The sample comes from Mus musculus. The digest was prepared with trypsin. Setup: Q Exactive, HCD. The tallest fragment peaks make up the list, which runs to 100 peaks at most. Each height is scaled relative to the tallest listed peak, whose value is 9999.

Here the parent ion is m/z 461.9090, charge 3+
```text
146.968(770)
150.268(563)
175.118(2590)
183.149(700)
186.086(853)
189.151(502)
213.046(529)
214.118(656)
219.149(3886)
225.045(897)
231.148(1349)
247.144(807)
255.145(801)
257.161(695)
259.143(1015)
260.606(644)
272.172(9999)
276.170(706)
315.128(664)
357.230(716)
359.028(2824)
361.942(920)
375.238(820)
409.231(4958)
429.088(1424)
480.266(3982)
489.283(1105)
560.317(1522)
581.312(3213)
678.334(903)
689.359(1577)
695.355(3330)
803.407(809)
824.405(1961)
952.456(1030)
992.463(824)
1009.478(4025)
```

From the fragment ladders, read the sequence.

Precursor neutral mass is 1382.705 Da (m/z 461.9090, charge state 3+).

Starting from water plus a proton (19.018), the y series reads from the C-terminus:
y1 175.118: +156.100 = R
y2 272.172: +97.054 = P
y3 409.231: +137.059 = H
y4 480.266: +71.035 = A
y5 581.312: +101.046 = T
y6 695.355: +114.043 = N
y7 824.405: +129.050 = E
y(n) 952.456: +128.051 = a mass that would fit Q, or A + G
y(n) 1009.478: +57.022 = G
MH+ minus the last y ion: 374.23 = an open gap

b series, reading in from the N-terminus, initial value a proton (1.007):
b2 276.170: +275.163 = a mass that would fit F + K
b3 375.238: +99.068 = V
b(n) 489.283: +114.045 = a gap consistent with N, or G + G
b(n) 560.317: +71.034 = A
b(n) 689.359: +129.042 = E
b(n) 803.407: +114.048 = N

Between the cleavages of b 489.283 and y 952.456, by the precursor mass: 57.02 = G

From these steps alone: {275.163}VGGAENTAHPR.

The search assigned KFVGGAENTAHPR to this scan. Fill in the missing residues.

The gap of 275.163 is KF, calculated 275.163.
Total: 1382.705 Da calculated, 1382.705 Da from the precursor.

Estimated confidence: confident, 99%
Labelled peaks:
y1 175.118
int. GGA 186.086
int. VGG 214.118
int. FV-CO 219.149
int. FV 247.144
y2-NH3 255.145
b2-NH3 259.143
y2 272.172
b2 276.170
int. AEN 315.128
b3-H2O 357.230
b3 375.238
y3 409.231
y4 480.266
b5 489.283
b6 560.317
y5 581.312
y6-NH3 678.334
b7 689.359
y6 695.355
b8 803.407
y7 824.405
y9 952.456
y10-NH3 992.463
y10 1009.478